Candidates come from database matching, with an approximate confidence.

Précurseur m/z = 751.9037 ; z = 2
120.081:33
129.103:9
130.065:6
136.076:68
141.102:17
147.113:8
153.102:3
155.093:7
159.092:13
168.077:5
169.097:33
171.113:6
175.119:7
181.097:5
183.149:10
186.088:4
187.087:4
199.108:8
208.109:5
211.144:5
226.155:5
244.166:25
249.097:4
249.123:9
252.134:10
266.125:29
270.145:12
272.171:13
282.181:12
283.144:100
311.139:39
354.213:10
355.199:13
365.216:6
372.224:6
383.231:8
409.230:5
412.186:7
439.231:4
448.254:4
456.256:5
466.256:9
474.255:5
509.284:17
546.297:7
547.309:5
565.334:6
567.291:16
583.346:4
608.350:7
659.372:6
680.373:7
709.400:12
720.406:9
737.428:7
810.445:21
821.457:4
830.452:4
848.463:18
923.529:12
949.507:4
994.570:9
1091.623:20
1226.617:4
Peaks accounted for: [(120.081, "immonium F"), (129.103, "y1-H2O"), (136.076, "immonium Y"), (141.102, "PA-CO internal"), (147.113, "y1"), (169.097, "PA internal"), (171.113, "TP-CO internal"), (181.097, "TP-H2O internal"), (199.108, "TP internal"), (226.155, "y2-H2O"), (244.166, "y2"), (249.123, "FT internal"), (252.134, "TPA-H2O internal"), (266.125, "HQ internal"), (270.145, "TPA internal"), (282.181, "PAL internal"), (283.144, "a2"), (311.139, "b2"), (354.213, "y3-H2O"), (355.199, "y6(2+)"), (372.224, "y3"), (383.231, "TPAL internal"), (412.186, "b3"), (439.231, "TTVH internal"), (509.284, "y4"), (583.346, "PALTTV internal"), (608.350, "y5"), (709.400, "y6"), (810.445, "y7"), (923.529, "y8"), (994.570, "y9"), (1091.623, "y10")]
Ranked matches:
1. YFTPALTTVHQPK - near certain, 99%
Molecular formula: C71H107N17O19
Error: -0.0 ppm
Intensity explained: 73%
Bond coverage: 11 of 12
Organism: Proteus mirabilis
Observed mass: 1501.793 Da

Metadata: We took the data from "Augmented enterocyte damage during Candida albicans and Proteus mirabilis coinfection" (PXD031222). The study's record names Candida albicans and Proteus mirabilis HI4320. Experimental condition: strain: HI4320; medium: KBM cell culture medium; treatment: none (unconditioned medium); time: 5 h. Protease for the digest: trypsin. The measurements were made on Q Exactive HF.